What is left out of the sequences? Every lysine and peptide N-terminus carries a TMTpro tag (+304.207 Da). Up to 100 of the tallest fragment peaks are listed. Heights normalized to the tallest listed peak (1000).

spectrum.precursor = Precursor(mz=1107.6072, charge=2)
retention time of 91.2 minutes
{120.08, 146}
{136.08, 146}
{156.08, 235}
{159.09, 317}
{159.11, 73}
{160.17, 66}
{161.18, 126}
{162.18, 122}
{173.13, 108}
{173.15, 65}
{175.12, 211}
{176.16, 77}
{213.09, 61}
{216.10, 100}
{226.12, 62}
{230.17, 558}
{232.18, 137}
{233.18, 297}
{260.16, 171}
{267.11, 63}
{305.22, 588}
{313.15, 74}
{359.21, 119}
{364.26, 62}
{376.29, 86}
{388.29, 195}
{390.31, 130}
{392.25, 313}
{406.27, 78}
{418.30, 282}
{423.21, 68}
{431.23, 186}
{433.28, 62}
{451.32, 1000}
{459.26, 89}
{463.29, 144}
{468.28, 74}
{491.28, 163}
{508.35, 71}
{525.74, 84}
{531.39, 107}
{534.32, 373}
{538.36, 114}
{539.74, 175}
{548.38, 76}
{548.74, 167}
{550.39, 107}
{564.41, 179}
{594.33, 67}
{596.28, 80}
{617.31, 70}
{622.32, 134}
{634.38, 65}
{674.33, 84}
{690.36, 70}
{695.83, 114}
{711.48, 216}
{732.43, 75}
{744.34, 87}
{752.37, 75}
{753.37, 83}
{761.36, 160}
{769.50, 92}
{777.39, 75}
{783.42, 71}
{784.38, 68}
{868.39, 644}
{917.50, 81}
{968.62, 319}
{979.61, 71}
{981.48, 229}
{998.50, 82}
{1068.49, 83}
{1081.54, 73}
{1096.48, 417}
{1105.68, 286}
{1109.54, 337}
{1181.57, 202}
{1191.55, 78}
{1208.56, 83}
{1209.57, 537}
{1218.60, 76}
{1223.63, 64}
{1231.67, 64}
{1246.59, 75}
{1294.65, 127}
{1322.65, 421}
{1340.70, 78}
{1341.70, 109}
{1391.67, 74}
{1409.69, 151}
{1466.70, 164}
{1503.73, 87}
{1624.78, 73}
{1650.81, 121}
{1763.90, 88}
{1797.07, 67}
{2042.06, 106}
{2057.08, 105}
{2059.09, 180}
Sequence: GEMMDLQHGSLFLK
Match probability: 0.99
PTMs: only the fixed ones; Chemical formula: C86[13C]14H162N20[15N]4O27S2; Calculated mass: 2213.1834 Da; Error: +7.4 ppm; Cleavages seen: 11 of 13; From protein: L-lactate dehydrogenase A chain (Ldha, P06151); Location: 60-73; Protein's organism: Mus musculus; Precursor neutral mass: 2213.200 Da
Marked peaks: 451.32 y1 | 868.39 b5 | 305.22 whole tag | 1109.54 b7 | 968.62 y6 | 1105.68 y7 | 981.48 b6 | 711.48 y3 | 564.41 y2 | 491.28 b2 | 120.08 F immonium | 463.29 a2 | 622.32 b3 | 1650.81 b12 | 695.83 b10++ | 1763.90 b13 | 1503.73 b11 | 753.37 b4 | 1218.60 a8 | 1246.59 b8 | 752.37 b11++ | 1081.54 a7 | 594.33 a3

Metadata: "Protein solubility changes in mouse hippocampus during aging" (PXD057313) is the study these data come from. Origin (species): Mus musculus. Conditions of this sample: run type: fraction series; material: hippocampus; fraction: 7. The proteins underwent trypsin digestion. Mass spectrometer Orbitrap Exploris 480, fragmentation HCD.